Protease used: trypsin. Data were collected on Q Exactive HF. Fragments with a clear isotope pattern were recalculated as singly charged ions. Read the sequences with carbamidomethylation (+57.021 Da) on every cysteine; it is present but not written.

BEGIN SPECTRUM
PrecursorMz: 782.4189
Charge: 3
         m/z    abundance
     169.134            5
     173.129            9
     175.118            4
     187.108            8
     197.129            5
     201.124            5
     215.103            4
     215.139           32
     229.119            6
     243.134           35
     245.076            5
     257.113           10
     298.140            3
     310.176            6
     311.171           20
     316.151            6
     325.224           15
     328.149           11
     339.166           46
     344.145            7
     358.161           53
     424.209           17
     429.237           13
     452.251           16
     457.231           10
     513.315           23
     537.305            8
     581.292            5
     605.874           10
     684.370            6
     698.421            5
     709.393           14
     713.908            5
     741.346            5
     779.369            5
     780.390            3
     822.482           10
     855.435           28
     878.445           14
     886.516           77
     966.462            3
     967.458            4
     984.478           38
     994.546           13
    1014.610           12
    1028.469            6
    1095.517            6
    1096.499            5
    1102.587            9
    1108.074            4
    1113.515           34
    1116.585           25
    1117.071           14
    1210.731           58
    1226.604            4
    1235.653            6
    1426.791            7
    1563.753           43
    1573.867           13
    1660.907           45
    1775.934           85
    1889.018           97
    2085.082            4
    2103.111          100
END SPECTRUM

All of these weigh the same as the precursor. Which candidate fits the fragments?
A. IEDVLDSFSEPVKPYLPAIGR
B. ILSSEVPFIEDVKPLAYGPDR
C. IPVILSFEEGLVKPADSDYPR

A. Match counts for b and y ions: 17 for A, 2 for B and 2 for C.

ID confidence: confident
Peak assignments: 175.118 (y1), 513.315 (y5), 886.516 (y8), 1014.610 (y9), 1210.731 (y11), 605.874 (y11²⁺), 713.908 (y13²⁺), 1573.867 (y14), 1660.907 (y15), 1775.934 (y16), 1889.018 (y17), 994.546 (y18²⁺), 2103.111 (y19), 1116.585 (y20²⁺), 243.134 (b2), 358.161 (b3), 457.231 (b4), 1108.074 (y20-NH3²⁺), 215.139 (a2), 429.237 (a4), 169.134 (int. PV-CO), 187.108 (int. DV-CO), 197.129 (int. PV), 201.124 (int. LD-CO), 215.103 (int. DV), 229.119 (int. LD), 245.076 (int. ED), 298.140 (int. LDS-H2O), 316.151 (int. LDS), 325.224 (int. PVK), 344.145 (int. EDV), 698.421 (int. PVKPYL)